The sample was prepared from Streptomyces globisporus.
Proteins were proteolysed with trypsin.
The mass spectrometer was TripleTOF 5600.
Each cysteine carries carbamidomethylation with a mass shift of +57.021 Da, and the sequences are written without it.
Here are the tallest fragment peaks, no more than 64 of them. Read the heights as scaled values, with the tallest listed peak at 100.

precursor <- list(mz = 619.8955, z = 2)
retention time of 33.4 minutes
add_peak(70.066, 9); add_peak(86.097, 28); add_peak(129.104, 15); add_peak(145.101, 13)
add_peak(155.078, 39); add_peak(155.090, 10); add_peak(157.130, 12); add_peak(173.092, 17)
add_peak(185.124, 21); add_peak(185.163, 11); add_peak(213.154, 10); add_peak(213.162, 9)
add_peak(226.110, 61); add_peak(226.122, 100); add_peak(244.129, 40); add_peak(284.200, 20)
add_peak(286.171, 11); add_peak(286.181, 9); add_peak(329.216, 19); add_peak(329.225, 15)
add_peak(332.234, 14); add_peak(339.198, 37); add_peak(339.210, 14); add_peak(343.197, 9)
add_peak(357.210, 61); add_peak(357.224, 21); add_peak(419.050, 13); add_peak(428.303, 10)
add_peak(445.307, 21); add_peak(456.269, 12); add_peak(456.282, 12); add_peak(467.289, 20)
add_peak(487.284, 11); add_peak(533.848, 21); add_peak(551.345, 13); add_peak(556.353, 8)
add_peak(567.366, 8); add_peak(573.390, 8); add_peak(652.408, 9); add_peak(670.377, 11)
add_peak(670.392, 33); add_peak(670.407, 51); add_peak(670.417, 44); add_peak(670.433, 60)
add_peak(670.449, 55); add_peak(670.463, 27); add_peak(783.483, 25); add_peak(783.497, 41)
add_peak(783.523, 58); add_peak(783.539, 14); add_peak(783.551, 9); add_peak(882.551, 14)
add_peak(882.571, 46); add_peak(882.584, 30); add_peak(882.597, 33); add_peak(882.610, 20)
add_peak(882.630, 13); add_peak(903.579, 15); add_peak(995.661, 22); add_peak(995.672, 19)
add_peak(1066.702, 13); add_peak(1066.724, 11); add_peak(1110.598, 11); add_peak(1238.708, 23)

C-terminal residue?
K (lysine).

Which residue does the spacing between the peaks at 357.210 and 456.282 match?
Delta = 99.072; match: valine (V) (residue mass 99.068).

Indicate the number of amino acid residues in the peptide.
Its length is 12 residues.

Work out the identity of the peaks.
226.122 -> b3-H2O, 357.210 -> b4, 882.571 -> y8, 670.417 -> y6, 783.497 -> y7, 244.129 -> b3, 339.198 -> b4-H2O, 86.097 -> Imm-L/I, 995.661 -> y9, 533.848 -> y10²⁺, 445.307 -> y4, 329.216 -> a4, 173.092 -> b2, 332.234 -> y3, 1066.702 -> y10, 551.345 -> b6-H2O, 456.282 -> b5, 70.066 -> Imm-P, 556.353 -> y5-NH3

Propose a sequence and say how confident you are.
#1 ATALVLPQLKGK (firm)

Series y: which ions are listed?
y3, y4, y6, y7, y8, y9 and y10.